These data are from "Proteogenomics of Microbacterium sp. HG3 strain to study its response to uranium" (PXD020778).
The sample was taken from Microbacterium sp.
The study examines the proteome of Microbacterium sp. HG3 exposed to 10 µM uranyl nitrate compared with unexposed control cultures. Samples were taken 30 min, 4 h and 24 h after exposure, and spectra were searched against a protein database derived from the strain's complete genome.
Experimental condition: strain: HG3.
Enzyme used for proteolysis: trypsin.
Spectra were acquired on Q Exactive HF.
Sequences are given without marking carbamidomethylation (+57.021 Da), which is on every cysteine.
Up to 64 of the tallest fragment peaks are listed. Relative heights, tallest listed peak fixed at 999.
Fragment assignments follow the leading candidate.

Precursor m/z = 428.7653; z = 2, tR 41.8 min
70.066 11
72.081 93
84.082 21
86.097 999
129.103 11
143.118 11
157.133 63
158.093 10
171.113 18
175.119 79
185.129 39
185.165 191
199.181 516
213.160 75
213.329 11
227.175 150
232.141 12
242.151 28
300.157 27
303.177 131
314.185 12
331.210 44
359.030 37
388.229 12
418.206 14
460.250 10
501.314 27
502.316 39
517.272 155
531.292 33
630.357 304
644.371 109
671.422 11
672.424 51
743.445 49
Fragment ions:
  175.119 y1 +R
  232.141 y2 +G
  331.210 y3 +V
  460.250 y4 +E
  517.272 y5 +G
  630.357 y6 +L
  743.445 y7 +I
  227.175 b2 +LI
  158.093 y1-NH3
  314.185 y3-NH3
  199.181 a2
  143.118 LG-CO internal
  171.113 LG internal
  300.157 LGE internal
  72.081 imm(V)
  86.097 imm(L/I)
What it could be:
1. LILGEVGR, probability 0.99
Theoretical neutral mass: 855.5178 Da | Precursor error: -2.0 ppm | Share of listed intensity explained: 73% | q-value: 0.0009 | Stretches of unproven order: none